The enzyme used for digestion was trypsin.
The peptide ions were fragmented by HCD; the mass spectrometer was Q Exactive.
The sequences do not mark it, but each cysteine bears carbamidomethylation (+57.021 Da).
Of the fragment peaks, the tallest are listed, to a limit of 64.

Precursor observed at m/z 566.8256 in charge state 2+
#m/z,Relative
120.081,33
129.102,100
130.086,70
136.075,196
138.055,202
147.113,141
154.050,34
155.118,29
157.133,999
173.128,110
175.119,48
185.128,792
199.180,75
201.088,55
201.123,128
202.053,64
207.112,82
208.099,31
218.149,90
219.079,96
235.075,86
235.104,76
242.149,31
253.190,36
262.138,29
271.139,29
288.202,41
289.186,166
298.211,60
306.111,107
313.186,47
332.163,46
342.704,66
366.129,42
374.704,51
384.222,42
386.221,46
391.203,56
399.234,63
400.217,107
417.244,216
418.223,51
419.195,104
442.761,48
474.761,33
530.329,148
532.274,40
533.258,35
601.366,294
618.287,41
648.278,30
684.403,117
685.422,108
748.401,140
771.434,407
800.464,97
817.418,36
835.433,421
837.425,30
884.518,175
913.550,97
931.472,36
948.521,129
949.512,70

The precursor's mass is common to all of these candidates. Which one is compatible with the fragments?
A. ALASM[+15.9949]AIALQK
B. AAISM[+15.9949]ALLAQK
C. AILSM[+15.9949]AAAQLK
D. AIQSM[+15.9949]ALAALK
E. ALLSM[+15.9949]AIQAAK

E, namely ALLSM[+15.9949]AIQAAK.

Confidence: high
Assignments: 147.11 is y1+ | 218.15 is y2+ | 289.19 is y3+ | 417.24 is y4+ | 530.33 is y5+ | 601.37 is y6+ | 748.40 is y7+ | 374.70 is y7++ | 835.43 is y8+ | 418.22 is y8++ | 948.52 is y9+ | 474.76 is y9++ | 185.13 is b2+ | 298.21 is b3+ | 532.27 is b5+ | 129.10 is y1-H2O+ | 130.09 is y1-NH3+ | 201.12 is y2-NH3+ | 399.23 is y4-H2O+ | 400.22 is y4-NH3+ | 684.40 is y7-CH4SO+ | 342.70 is y7-CH4SO++ | 771.43 is y8-CH4SO+ | 817.42 is y8-H2O+ | 386.22 is y8-CH4SO++ | 884.52 is y9-CH4SO+ | 442.76 is y9-CH4SO++ | 157.13 is a2+ | 219.08 is internal M[+15.9949]A | 235.08 is internal SM[+15.9949] | 242.15 is internal IQ | 271.14 is internal QAA | 306.11 is internal SM[+15.9949]A | 313.19 is internal AIQ | 332.16 is internal M[+15.9949]AI | 384.22 is internal AIQA | 419.20 is internal LSM[+15.9949]A